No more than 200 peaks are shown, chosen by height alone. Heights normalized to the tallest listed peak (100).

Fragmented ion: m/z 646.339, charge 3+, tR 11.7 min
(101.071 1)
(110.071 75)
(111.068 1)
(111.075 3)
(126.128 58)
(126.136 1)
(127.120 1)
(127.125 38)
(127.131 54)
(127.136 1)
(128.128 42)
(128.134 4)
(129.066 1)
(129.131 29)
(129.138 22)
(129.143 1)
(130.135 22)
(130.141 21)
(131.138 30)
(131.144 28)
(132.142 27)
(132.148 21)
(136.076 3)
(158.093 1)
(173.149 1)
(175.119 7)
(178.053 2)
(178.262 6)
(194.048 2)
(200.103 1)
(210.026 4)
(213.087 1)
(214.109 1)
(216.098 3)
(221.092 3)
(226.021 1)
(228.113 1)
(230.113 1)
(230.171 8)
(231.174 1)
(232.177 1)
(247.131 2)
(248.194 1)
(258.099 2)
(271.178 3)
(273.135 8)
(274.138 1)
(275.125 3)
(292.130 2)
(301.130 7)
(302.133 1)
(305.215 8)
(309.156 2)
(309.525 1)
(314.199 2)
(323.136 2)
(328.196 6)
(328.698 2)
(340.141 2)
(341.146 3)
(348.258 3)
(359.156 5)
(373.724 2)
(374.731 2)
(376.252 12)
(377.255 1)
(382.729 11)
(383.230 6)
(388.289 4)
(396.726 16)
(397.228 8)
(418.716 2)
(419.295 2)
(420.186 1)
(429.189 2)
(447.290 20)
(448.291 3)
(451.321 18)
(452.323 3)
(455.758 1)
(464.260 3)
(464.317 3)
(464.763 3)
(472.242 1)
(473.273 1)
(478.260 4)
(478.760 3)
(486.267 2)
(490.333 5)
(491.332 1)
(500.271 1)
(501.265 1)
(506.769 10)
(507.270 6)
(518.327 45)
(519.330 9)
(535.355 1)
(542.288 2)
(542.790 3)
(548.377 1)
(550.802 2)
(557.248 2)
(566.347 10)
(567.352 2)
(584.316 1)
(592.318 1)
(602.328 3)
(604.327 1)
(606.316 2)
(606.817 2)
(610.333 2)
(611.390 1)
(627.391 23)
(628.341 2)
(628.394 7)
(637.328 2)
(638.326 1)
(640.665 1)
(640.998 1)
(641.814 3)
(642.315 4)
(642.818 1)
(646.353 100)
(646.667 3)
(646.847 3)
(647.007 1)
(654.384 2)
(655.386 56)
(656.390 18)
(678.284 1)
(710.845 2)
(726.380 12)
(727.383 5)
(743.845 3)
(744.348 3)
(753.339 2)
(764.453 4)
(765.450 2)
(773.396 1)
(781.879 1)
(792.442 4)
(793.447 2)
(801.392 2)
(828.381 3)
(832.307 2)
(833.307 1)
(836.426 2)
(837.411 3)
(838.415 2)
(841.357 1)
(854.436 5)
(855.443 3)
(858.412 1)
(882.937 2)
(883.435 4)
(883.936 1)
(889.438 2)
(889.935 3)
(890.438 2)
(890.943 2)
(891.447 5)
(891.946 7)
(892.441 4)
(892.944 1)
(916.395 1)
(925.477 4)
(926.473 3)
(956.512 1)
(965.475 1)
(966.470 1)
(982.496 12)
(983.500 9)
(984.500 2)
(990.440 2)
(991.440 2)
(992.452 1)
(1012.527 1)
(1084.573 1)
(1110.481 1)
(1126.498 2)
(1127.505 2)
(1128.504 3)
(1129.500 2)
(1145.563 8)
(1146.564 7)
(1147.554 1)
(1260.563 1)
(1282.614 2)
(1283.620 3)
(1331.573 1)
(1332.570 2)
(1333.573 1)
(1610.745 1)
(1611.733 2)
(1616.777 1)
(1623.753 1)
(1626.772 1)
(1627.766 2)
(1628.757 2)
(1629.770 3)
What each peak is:
m/z 451.321: y1 +K(tmtpro)
m/z 566.347: y2 +D
m/z 726.380: y3 +C(cam)
m/z 854.436: y4 +Q
m/z 925.477: y5 +A
m/z 982.496: y6 +G
m/z 1145.563: y7 +Y
m/z 1282.614: y8 +H
m/z 641.814: y8^2
m/z 376.252: b1 +(tmtpro)-A
m/z 447.290: b2 +A
m/z 518.327: b3 +A
m/z 655.386: b4 +H
m/z 328.196: b4^2
m/z 792.442: b5 +H
m/z 396.726: b5^2
m/z 478.260: b6^2 +Y
m/z 1012.527: b7 +G
m/z 506.769: b7^2
m/z 542.288: b8^2 +A
m/z 606.316: b9^2 +Q
m/z 743.845: b11^2 +C(cam)D
m/z 836.426: y4-H2O
m/z 837.411: y4-NH3
m/z 418.716: y4-H2O^2
m/z 965.475: y6-NH3
m/z 348.258: a1
m/z 419.295: a2
m/z 490.333: a3
m/z 627.391: a4
m/z 764.453: a5
m/z 640.665: p-NH3^3
m/z 129.066: GA internal
m/z 200.103: AQ internal
m/z 221.092: YG internal
m/z 247.131: HH-CO internal
m/z 273.135: HY-CO internal
m/z 275.125: HH internal
m/z 292.130: YGA internal
m/z 301.130: HY internal
m/z 420.186: YGAQ internal
m/z 429.189: HYGA internal
m/z 101.071: Q immonium
m/z 110.071: H immonium
m/z 136.076: Y immonium
m/z 305.215: cleaved tag
m/z 126.128: tag reporter
m/z 126.136: tag reporter
m/z 127.120: tag reporter
m/z 127.125: tag reporter
m/z 127.131: tag reporter
m/z 127.136: tag reporter
m/z 128.128: tag reporter
m/z 128.134: tag reporter
m/z 129.131: tag reporter
m/z 129.138: tag reporter
m/z 129.143: tag reporter
m/z 130.135: tag reporter
m/z 130.141: tag reporter
m/z 131.138: tag reporter
m/z 131.144: tag reporter
m/z 132.142: tag reporter
m/z 132.148: tag reporter
m/z 111.075: H immonium isotope
m/z 274.138: HY-CO internal isotope
m/z 302.133: HY internal isotope
m/z 328.698: b4^2 isotope
m/z 377.255: b1 isotope
m/z 397.228: b5^2 isotope
m/z 448.291: b2 isotope
m/z 452.323: y1 isotope
m/z 478.760: b6^2 isotope
m/z 491.332: a3 isotope
m/z 507.270: b7^2 isotope
m/z 519.330: b3 isotope
m/z 542.790: b8^2 isotope
m/z 567.352: y2 isotope
m/z 606.817: b9^2 isotope
m/z 628.394: a4 isotope
m/z 640.998: p-NH3^3 isotope
m/z 642.315: y8^2 isotope
m/z 642.818: y8^2 2nd isotope
m/z 656.390: b4 isotope
m/z 727.383: y3 isotope
m/z 744.348: b11^2 isotope
m/z 765.450: a5 isotope
m/z 793.447: b5 isotope
m/z 838.415: y4-NH3 isotope
m/z 855.443: y4 isotope
m/z 926.473: y5 isotope
m/z 966.470: y6-NH3 isotope
m/z 983.500: y6 isotope
m/z 984.500: y6 2nd isotope
m/z 1146.564: y7 isotope
m/z 1283.620: y8 isotope
Best candidate: (tmtpro)-AAAHHYGAQC(cam)DK(tmtpro)
Match confidence: 99%
Molecular formula: C71[13C]14H131N21[15N]4O24S | Calculated monoisotopic mass: 1935.9871 Da | Share of listed intensity explained: 74% | Protein match: NADH dehydrogenase [ubiquinone] 1 alpha subcomplex subunit 8 (Ndufa8, Q9DCJ5) | Location: 27-38 | Species: Mus musculus | Order taken from the database: none

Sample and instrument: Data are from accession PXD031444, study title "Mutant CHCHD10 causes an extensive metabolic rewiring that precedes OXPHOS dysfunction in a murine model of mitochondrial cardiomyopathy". The specimen is from Mus musculus. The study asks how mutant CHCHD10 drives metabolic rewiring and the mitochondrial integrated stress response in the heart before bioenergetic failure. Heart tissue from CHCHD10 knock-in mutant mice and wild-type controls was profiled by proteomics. The peptides result from digestion with trypsin. Instrument: Orbitrap Fusion Lumos; fragmentation: HCD.